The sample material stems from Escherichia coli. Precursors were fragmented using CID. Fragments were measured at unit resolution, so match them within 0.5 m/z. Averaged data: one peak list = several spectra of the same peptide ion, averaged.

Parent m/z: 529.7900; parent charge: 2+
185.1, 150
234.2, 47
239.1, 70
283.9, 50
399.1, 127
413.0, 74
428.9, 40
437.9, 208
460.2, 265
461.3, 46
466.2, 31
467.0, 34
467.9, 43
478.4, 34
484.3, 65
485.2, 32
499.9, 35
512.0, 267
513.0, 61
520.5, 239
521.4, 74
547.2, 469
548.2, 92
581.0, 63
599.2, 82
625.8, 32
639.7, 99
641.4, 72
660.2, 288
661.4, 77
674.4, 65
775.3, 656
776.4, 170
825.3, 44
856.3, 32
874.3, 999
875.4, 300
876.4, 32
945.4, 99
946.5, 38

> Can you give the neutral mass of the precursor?
First m/z − 1.00728, then × 2: 1057.565 Da.

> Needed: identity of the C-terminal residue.
Lysine, K.

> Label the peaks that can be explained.
b2 185.1, b4 399.1, y8²⁺ 437.9, y4 460.2, y4 isotope 461.3, a5 484.3, precursor-H2O²⁺ 520.5, y5 547.2, y5 isotope 548.2, b6 599.2, y6 660.2, y7 775.3, y7 isotope 776.4, b8 825.3, y8-H2O 856.3, y8 874.3, y8 isotope 875.4, y9 945.4, y9 isotope 946.5

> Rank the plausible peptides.
#1 IAVDLSPESK, 99%

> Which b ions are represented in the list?
b2, b4, b6 and b8.

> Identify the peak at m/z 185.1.
The ion observed at m/z 185.1 is b2. It represents the first 2 residues (IA), charge 1+.

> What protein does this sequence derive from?
Universal stress protein A (uspA, P0AED0), residues 8 to 17.